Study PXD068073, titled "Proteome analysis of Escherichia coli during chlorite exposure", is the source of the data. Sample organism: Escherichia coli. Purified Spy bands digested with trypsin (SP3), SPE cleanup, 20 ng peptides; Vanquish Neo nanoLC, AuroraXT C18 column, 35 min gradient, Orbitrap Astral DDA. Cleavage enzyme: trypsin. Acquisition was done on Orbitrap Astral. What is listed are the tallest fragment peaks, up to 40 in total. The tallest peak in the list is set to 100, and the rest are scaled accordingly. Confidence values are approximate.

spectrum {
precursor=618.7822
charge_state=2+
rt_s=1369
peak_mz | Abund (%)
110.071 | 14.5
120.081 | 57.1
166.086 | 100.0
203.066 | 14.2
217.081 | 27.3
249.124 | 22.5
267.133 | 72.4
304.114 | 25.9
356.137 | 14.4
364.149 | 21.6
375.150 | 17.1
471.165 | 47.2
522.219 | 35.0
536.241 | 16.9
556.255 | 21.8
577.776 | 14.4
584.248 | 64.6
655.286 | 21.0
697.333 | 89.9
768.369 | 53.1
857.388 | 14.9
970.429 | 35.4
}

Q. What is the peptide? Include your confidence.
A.
  AM[Oxidation]HDIIASDTF | 0.98

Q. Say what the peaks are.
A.
166.086  y1
267.133  y2
356.137  b3
471.165  b4
584.248  b5
697.333  b6
768.369  b7
970.429  b9
536.241  b10++
249.124  y2-H2O
364.149  y3-H2O
522.219  y5-H2O
556.255  a5
203.066  internal SD
217.081  internal DT
304.114  internal SDT
375.150  internal ASDT
110.071  imm H
120.081  imm F

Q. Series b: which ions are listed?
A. b3, b4, b5, b6, b7, b9 and b10.